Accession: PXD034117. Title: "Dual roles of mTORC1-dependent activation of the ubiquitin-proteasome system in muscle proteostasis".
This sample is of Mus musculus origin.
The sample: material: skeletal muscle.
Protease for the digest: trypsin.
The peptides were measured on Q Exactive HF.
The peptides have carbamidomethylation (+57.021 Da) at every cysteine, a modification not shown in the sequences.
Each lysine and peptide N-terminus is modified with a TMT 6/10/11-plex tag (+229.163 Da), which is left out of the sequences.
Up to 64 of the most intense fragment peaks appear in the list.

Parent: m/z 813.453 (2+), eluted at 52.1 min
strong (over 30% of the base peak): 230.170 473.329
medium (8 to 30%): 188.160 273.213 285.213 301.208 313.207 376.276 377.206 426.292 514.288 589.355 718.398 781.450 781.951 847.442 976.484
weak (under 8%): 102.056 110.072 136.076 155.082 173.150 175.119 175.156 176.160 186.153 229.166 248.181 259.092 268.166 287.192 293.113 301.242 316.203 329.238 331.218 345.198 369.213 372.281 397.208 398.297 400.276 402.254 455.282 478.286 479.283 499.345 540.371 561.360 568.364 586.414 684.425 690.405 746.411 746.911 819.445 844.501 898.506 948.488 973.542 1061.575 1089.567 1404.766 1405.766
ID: M[Oxidation]LYEEEIPK
Estimated confidence: 99%
Modifications: oxidation on M1 | Theoretical neutral mass: 1624.8788 Da | Share of listed intensity explained: 59% | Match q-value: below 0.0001 | From protein: Protein phosphatase 1 regulatory subunit 12B (Ppp1r12b, Q8BG95) | Residues: 338-346 | Protein's organism: Mus musculus | Neutral mass: 1624.891 Da | Order taken from the database: L2-Y3
Fragment assignments:
102.06,imm(E)
136.08,imm(Y)
230.17,intact tag
376.28,y1
377.21,b1
426.29,b2-CH4SO
473.33,y2
586.41,y3
589.36,b3-CH4SO
718.40,b4-CH4SO
781.45,parent-CH4SO++
781.95,parent-CH4SO++ iso1
844.50,y5
847.44,b5-CH4SO
973.54,y6
976.48,b6-CH4SO
1089.57,b7-CH4SO